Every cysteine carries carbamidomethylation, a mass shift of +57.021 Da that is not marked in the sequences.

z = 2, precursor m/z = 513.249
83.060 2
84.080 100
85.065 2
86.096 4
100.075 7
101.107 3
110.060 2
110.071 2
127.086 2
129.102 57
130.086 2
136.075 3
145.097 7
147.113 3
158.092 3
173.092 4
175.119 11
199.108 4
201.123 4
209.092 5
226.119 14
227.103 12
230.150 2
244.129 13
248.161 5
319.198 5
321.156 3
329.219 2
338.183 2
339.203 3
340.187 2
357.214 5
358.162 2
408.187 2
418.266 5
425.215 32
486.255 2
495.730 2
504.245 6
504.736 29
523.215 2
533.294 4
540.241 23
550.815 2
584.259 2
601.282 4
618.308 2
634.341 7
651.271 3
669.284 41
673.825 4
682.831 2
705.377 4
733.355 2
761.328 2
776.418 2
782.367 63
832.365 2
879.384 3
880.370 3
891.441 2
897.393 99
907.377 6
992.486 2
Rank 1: KDIEDSYR
Confidence: confident, 99%
Modifications: none
Chemical formula: C43H68N12O17
Intensity explained: 76%
Cleavages seen: 7 of 7
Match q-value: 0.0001
Protein: Protein TIC 100 (KIW84_057159, A0A9D4X3G5)
Taxon: Pisum sativum
Measured neutral mass: 1024.483 Da
What each peak is:
84.080 immonium K-NH3
897.393 y7
782.367 y6
669.284 y5
425.215 y3
504.736 parent-NH3++
540.241 y4
226.119 b2-H2O
244.129 b2
227.103 b2-NH3
175.119 y1
504.245 parent-H2O++
357.214 b3
86.096 immonium L/I
601.282 b5
321.156 y2-NH3
101.107 a1
339.203 b3-H2O
136.075 immonium Y
880.370 y7-NH3
651.271 y5-H2O
879.384 y7-H2O
158.092 y1-NH3
338.183 y2
408.187 y3-NH3
340.187 b3-NH3
523.215 y4-NH3
329.219 a3
486.255 b4
358.162 internal-DIE
584.259 b5-NH3

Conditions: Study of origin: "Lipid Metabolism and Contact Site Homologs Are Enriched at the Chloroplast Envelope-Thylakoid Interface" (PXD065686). This one is from Lathyrus oleraceus. Recorded for this sample: material: chloroplast membrane fraction; extract: sucrose gradient membrane fraction, in-gel tryptic digest. The digest was prepared with trypsin. Analysis was carried out on Orbitrap Eclipse.